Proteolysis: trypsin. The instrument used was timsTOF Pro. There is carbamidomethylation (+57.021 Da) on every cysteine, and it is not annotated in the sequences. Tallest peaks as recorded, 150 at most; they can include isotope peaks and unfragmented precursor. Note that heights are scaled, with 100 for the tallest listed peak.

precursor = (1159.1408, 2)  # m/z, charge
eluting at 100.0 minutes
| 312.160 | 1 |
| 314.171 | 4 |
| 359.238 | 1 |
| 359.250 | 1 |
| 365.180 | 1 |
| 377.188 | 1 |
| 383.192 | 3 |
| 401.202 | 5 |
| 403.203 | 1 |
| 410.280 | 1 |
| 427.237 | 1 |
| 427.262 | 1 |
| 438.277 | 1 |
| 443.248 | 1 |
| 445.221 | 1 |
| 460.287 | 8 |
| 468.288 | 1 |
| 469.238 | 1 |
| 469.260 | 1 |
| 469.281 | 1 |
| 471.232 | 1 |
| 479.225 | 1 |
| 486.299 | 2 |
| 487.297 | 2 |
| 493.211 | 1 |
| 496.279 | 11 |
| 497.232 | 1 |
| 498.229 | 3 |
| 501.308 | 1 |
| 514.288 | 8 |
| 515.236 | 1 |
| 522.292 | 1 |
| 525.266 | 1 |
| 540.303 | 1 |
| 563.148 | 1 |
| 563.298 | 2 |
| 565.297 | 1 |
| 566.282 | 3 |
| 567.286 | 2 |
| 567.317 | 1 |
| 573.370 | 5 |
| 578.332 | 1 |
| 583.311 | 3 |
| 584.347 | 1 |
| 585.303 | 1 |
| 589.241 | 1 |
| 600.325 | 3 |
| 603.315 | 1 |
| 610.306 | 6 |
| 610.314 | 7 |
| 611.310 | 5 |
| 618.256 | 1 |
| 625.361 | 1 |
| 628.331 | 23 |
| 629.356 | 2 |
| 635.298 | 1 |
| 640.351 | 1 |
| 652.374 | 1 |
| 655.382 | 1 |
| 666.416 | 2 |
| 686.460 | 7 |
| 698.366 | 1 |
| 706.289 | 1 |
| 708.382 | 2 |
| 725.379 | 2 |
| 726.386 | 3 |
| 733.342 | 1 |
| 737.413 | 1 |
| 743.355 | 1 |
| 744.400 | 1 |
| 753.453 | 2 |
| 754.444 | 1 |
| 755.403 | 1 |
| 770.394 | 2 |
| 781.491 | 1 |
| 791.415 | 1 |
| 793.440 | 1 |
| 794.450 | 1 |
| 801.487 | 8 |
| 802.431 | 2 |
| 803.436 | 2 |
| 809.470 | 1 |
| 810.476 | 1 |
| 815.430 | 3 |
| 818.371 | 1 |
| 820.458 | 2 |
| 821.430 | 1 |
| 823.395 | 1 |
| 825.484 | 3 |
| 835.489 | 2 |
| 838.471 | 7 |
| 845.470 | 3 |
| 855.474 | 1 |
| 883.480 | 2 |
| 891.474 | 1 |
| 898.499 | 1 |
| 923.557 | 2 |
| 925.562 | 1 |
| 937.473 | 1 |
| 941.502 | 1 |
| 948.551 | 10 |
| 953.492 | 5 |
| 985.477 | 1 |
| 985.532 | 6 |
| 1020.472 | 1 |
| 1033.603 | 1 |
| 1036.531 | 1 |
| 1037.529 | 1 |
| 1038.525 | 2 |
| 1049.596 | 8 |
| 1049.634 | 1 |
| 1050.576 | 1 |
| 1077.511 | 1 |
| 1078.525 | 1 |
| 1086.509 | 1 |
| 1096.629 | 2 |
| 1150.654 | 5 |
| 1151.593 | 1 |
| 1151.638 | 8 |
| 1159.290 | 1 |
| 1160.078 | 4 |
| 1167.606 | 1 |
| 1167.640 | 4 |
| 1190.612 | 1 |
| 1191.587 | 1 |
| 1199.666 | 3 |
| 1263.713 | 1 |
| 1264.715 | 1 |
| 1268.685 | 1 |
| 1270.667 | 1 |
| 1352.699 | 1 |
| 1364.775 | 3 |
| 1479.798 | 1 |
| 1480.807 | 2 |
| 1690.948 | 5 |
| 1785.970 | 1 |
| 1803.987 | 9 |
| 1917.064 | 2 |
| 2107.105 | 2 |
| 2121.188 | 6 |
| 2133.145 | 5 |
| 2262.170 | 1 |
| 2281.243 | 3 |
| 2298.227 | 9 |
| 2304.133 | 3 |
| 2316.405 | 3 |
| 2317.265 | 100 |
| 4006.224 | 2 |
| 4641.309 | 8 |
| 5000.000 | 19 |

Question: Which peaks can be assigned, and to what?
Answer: 359.238 -> y3; 460.287 -> y4; 573.370 -> y5; 686.460 -> y6; 801.487 -> y7; 948.551 -> y8; 1049.596 -> y9; 1150.654 -> y10; 1263.713 -> y11; 1364.775 -> y12; 1479.798 -> y13; 845.470 -> y15++; 1803.987 -> y16; 1917.064 -> y17; 2133.145 -> y19; 314.171 -> b3; 401.202 -> b4; 514.288 -> b5; 628.331 -> b6; 725.379 -> b7; 838.471 -> b8; 953.492 -> b9; 1167.640 -> b11; 1268.685 -> b12; 567.317 -> y10-NH3++; 1785.970 -> y16-H2O; 383.192 -> b4-H2O; 496.279 -> b5-H2O; 610.314 -> b6-H2O; 820.458 -> b8-H2O; 821.430 -> b8-NH3; 1036.531 -> b10-H2O; 1352.699 -> b13-NH3; 810.476 -> a8; 2317.265 -> precursor; 443.248 -> LESL internal; 540.303 -> PLDTL internal; 1037.529 -> b10-H2O 13C; 1264.715 -> y11 13C

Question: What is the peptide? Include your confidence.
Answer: ALESLNPLDTLTTFDILTAIR
Confidence: 99%

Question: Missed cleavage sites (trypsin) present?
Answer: It has none.

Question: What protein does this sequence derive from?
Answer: dynamin GTPase (OXD698_LOCUS852, A0A818GPL9, Adineta steineri), residues 379 to 399; it is shared, with other genes numbering 7.

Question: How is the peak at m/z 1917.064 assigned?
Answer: Peak at m/z 1917.064, assigned y17: the last 17 residues (LNPLDTLTTFDILTAIR), charge 1+.